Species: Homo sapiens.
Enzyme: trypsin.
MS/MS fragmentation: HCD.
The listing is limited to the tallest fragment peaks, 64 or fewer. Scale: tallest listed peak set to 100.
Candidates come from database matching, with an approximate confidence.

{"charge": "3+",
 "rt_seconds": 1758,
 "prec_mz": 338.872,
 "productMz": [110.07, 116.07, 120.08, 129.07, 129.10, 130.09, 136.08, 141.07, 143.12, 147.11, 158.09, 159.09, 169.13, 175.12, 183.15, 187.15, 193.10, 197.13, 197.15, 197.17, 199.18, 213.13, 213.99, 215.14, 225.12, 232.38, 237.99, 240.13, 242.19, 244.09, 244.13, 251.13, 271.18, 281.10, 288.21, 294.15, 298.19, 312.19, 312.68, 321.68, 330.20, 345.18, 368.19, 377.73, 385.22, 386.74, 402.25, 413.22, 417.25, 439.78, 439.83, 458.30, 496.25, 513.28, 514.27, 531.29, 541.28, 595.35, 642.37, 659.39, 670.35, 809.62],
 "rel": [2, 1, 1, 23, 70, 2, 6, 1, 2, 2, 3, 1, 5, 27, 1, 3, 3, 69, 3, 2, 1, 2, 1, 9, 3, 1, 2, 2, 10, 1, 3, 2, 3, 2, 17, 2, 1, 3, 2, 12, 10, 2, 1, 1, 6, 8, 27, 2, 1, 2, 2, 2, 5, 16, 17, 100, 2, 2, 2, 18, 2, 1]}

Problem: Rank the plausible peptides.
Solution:
- EILKENLR	99%

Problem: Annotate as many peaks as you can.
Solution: {"y1-NH3": 158.09, "y1": 175.12, "a2": 215.14, "b2-H2O": 225.12, "LK internal": 242.19, "EN internal": 244.09, "y2-NH3": 271.18, "y2": 288.21, "y5-NH3++": 321.68, "y5++": 330.20, "y6-H2O++": 377.73, "y3-NH3": 385.22, "y6++": 386.74, "y3": 402.25, "y4-H2O": 513.28, "y4-NH3": 514.27, "y4": 531.29, "b5-H2O": 595.35, "y5-NH3": 642.37, "y5": 659.39}

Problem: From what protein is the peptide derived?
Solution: Cysteine protease ATG4A (ATG4A, Q8WYN0), residues 340 to 347.

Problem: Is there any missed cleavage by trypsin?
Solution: 1 skipped, after K4.

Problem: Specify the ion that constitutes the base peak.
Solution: Ion: y4. m/z: 531.29. Corresponds to the last 4 residues (ENLR), charge 1+.